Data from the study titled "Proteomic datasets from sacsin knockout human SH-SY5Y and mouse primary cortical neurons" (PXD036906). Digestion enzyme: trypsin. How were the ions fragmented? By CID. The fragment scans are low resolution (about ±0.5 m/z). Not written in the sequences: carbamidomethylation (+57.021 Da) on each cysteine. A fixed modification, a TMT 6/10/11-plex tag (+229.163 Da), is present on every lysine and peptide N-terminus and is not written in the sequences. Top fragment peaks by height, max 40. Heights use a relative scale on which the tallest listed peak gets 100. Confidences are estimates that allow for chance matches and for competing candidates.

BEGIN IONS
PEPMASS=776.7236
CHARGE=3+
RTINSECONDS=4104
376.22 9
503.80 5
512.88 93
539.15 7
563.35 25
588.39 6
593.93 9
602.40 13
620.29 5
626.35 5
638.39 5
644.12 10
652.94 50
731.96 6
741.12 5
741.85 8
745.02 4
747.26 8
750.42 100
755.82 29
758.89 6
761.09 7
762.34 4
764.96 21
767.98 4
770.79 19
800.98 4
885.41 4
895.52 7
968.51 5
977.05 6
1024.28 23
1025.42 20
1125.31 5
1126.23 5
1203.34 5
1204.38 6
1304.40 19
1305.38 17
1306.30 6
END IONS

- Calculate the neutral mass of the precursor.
  Mass (neutral) 2327.149 Da, computed as (m/z − 1.00728) × 3.

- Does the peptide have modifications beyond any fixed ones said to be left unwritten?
  No.

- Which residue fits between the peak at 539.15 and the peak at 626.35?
  A gap of 87.20 fits serine (S), residue mass 87.03.

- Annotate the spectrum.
  y1 = 376.22, y2 = 539.15, y3 = 626.35, y4 = 741.12, y7 = 1024.28, y7^2 = 512.88, y8 = 1125.31, y8^2 = 563.35, y11^2 = 741.85, b3 = 620.29, b8 = 1203.34, b8^2 = 602.40, b9 = 1304.40, b9^2 = 652.94, b14^2 = 895.52, b15^2 = 977.05, b9-H2O^2 or b9-NH3^2 = 644.12, prec-H2O^3 = 770.79, b9 iso1 = 1305.38

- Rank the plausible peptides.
  LNYPENGWTPGEDSYK
ID confidence: 0.99

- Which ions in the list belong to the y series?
  y1, y2, y3, y4, y7, y8 and y11.

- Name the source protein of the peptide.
  Neuropilin-1 (Nrp1, P97333), residues 308 to 323.

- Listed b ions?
  b3, b8, b9, b14 and b15.

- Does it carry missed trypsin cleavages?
  No, none.